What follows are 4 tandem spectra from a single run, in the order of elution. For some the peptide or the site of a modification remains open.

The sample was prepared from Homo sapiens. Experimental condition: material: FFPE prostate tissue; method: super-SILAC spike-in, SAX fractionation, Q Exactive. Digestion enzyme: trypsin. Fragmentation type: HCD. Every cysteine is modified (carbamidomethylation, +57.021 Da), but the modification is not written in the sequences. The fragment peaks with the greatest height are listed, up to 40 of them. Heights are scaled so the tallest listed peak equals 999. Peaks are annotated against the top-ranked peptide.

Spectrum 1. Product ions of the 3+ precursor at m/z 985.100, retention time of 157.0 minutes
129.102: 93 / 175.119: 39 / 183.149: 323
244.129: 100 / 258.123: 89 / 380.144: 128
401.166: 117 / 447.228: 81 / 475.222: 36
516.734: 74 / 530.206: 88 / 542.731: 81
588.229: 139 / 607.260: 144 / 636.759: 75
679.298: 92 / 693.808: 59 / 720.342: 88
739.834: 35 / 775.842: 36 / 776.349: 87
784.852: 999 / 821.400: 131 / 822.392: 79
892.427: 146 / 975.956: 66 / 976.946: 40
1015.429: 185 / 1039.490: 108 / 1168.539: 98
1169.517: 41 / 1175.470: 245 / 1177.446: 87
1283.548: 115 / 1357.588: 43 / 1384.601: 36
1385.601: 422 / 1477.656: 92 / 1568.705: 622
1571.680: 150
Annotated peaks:
175.119 y1+
447.228 y4+
607.260 y5+
720.342 y6+
821.400 y7+
892.427 y8+
1039.490 y9+
1168.539 y10+
1283.548 y11+
1384.601 y12+
1568.705 y14+
784.852 y14++
258.123 b2+
1015.429 b8+
1175.470 b9+
588.229 b9++
636.759 b10++
1385.601 b11+
775.842 y14-H2O++
1169.517 y20-H2O++
776.349 b13-H2O++
244.129 internal N[Deamidated]K
401.166 internal PSTD
530.206 internal PSTDE
Assignment: AWN[Deamidated]KPCEQCPIPSTDEFATLCGSQR (confidence 65%) or AWNKPCEQ[Deamidated]CPIPSTDEFATLCGSQR (confidence 30%)
Too few site-determining ions to place the modification firmly.
Protein match: Fibrillin-1 (FBN1, P35555)

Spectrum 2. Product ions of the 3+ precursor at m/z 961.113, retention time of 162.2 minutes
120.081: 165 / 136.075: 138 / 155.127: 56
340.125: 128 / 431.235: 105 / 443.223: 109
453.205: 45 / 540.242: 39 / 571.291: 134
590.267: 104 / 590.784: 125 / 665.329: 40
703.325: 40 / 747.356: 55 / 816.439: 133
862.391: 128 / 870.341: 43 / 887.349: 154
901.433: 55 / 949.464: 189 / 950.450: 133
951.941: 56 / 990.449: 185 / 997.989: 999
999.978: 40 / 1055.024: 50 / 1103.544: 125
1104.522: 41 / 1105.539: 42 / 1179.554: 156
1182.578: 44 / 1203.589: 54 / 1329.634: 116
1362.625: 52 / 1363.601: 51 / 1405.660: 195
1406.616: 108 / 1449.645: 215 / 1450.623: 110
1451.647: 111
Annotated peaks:
571.291 y5+
1179.554 y11+
1405.660 y13+
703.325 y13++
949.464 y18++
997.989 y19++
887.349 b8+
136.075 Imm-Y
Assignment: GGM[Oxidation]DYAYIPPPGLQPEPGYGYAPNQGR (confidence 60%) or anything else (confidence 40%)

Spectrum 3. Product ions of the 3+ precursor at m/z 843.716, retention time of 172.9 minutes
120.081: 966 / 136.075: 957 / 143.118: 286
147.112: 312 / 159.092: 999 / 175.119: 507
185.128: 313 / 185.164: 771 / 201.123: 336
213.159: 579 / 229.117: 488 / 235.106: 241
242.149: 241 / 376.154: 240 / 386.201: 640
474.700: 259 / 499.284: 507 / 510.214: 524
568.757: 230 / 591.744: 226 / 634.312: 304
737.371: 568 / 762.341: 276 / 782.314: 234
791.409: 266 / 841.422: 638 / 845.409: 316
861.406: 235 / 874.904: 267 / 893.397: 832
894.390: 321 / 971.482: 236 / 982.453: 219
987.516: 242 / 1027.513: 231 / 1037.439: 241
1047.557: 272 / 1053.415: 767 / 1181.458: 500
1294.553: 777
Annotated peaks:
175.119 y1+
634.312 y6+
893.397 y9+
1053.415 y10+
1294.553 y12+
376.154 b3+
782.314 b6+
1037.439 b9+
120.081 Imm-F
Assignment: VM[Oxidation]EMFQPSAVVLQCGSDSLSGDR (confidence 75%) or VMEM[Oxidation]FQPSAVVLQCGSDSLSGDR (confidence 10%)
Too few site-determining ions to place the modification firmly.
Protein match: Histone deacetylase 1 (HDAC1, Q13547)

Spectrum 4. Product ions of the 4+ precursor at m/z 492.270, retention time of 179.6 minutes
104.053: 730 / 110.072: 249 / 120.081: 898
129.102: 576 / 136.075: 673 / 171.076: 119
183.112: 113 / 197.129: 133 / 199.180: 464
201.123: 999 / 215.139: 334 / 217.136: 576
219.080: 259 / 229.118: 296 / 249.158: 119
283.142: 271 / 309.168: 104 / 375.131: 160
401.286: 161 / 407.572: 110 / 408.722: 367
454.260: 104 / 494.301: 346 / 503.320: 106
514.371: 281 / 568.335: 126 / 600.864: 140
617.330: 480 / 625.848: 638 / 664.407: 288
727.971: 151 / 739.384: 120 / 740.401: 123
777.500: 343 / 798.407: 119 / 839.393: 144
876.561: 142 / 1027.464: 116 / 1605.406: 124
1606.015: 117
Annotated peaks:
664.407 y6+
777.500 y7+
876.561 y8+
568.335 y10++
625.848 y11++
129.102 y1-H2O+
494.301 y9-NH3++
617.330 y11-NH3++
217.136 a2+
375.131 internal DMQ
104.053 Imm-M
110.072 Imm-H
Assignment: MIKN[Deamidated]EVDMQVLHLLGPK (confidence 70%) or MIKNEVDMQVLHLLGPK at M+1 (confidence 20%)
Either deamidation, or the instrument picked a heavier isotope.
Protein match: Glutamine--tRNA ligase (QARS1, P47897)